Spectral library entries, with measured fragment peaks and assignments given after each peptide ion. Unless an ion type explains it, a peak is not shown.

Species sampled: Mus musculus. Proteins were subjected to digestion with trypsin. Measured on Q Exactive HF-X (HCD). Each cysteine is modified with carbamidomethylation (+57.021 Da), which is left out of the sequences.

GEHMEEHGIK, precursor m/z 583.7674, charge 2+
102.055 12 imm E
110.072 64 imm H
129.103 96 y1-H2O
130.086 16 y1-NH3
147.113 32 y1
159.076 17 a2
187.073 9 b2
267.107 7 int. EH
306.121 18 b3-H2O
317.219 17 y3
324.130 54 b3
454.172 56 b8 2+
454.278 21 y4
490.736 100 y8 2+
510.712 9 b9 2+
565.312 8 y5-H2O
574.759 7 precursor-H2O 2+
712.364 25 y6
713.253 7 b6
843.404 55 y7
907.336 16 b8
980.465 12 y8
Match probability: 99%

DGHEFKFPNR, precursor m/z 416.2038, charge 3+
102.056 8 imm E
110.072 35 imm H
120.081 100 imm F
175.119 45 y1
193.611 16 y3 2+
292.103 9 b3-H2O
310.115 13 b3
369.187 7 y3-NH3
386.215 90 y3
431.196 7 b7 2+
439.157 21 b4
533.279 20 y4
586.227 13 b5
Match probability: 99%